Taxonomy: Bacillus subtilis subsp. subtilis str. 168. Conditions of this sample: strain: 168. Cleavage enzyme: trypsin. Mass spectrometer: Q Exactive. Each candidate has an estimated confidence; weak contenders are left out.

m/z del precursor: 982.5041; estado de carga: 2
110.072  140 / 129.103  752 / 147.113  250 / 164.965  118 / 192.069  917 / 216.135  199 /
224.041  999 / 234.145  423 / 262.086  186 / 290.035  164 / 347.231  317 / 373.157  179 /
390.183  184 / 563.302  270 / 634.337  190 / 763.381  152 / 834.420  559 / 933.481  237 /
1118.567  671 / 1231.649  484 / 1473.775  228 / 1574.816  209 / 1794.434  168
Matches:
1. M[Oxidation]NKTELINAVAEASELSK | 99%
Mods: oxidation on M1 | Chemical formula: C82H142N22O31S | Error: +0.2 ppm | Share of listed intensity explained: 69% | Bond coverage: 13 of 17 | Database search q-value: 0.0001 | Protein: DNA-binding protein HU 1 (hbs, P08821) | Organism: Bacillus subtilis
Identified fragments: y1 (147.113), y2 (234.145), y3 (347.231), y5 (563.302), y6 (634.337), y7 (763.381), y8 (834.420), y9 (933.481), y11 (1118.567), y12 (1231.649), y14 (1473.775), y15 (1574.816), b2 (262.086), b3 (390.183), y1-H2O (129.103), y2-H2O (216.135), b3-NH3 (373.157)